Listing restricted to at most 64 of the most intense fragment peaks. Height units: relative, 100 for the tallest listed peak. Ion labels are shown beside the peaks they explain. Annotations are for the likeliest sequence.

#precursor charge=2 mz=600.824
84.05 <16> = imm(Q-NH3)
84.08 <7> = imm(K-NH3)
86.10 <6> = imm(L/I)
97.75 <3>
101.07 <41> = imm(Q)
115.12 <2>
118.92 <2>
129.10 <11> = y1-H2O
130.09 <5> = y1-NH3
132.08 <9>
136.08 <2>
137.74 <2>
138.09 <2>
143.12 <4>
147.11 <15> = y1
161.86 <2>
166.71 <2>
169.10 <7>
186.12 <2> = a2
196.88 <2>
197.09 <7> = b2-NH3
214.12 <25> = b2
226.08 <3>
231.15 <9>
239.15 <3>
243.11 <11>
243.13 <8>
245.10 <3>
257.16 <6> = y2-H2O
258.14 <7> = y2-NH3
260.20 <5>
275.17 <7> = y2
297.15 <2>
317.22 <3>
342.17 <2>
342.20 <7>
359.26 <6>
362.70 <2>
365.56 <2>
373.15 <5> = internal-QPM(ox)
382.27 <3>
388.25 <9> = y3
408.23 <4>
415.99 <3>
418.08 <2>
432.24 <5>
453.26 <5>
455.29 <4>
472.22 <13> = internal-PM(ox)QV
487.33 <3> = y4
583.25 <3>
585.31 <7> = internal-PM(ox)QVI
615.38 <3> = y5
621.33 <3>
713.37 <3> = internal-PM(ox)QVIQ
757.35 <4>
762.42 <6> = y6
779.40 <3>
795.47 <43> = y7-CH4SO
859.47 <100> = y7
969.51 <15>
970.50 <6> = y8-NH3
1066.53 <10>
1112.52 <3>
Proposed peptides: {"VNQPM(ox)QVIQK": "99%"}
Chemical formula: C51H89N15O16S; Share of listed intensity explained: 67%; Backbone bonds with an ion: 8 of 9; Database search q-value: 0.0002

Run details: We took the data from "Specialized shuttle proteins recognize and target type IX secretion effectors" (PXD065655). Taxonomy: Flavobacterium johnsoniae. Experimental condition: strain: CJ1827 (streptomycin-resistant derivative of ATCC 17061); material: cell lysate; medium: Casitone Yeast Extract (CYE); extract: anti-GFP co-immunoprecipitation after DSSO cross-linking. Proteins were subjected to digestion with trypsin. Spectra from Q Exactive Plus. Fragment peaks have been charge-reduced to 1+ wherever their charge could be determined.